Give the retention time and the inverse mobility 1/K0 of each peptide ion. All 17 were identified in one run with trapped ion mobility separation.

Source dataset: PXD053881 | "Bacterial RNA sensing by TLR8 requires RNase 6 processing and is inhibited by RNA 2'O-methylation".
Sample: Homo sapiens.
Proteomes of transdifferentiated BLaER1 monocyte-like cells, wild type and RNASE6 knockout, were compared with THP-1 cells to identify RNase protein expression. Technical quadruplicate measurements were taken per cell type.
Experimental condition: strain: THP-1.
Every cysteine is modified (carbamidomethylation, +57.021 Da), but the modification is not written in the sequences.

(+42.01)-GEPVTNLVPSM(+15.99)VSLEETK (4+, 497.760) RT 61.2 min; 1/K0 = 0.823
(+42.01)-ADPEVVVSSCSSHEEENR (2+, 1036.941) RT 38.9 min; 1/K0 = 1.175
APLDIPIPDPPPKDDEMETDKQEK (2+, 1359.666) RT 59.2 min; 1/K0 = 1.314
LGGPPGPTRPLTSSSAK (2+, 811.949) RT 19.0 min; 1/K0 = 1.041
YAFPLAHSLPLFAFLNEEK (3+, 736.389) RT 91.8 min; 1/K0 = 0.884
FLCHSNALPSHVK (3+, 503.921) RT 17.2 min; 1/K0 = 0.825
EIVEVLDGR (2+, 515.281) RT 44.4 min; 1/K0 = 0.829
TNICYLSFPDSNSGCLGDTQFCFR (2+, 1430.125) RT 84.3 min; 1/K0 = 1.367
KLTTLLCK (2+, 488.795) RT 20.4 min; 1/K0 = 0.833
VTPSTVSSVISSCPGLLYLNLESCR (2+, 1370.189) RT 87.3 min; 1/K0 = 1.372
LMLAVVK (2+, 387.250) RT 42.4 min; 1/K0 = 0.738
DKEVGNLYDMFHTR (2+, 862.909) RT 58.2 min; 1/K0 = 1.072
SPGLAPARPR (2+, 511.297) RT 8.5 min; 1/K0 = 0.848
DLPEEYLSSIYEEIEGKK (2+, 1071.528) RT 89.2 min; 1/K0 = 1.237
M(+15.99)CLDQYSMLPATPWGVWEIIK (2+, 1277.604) RT 93.8 min; 1/K0 = 1.334
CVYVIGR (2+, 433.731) RT 25.8 min; 1/K0 = 0.808
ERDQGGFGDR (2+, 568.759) RT 6.1 min; 1/K0 = 0.865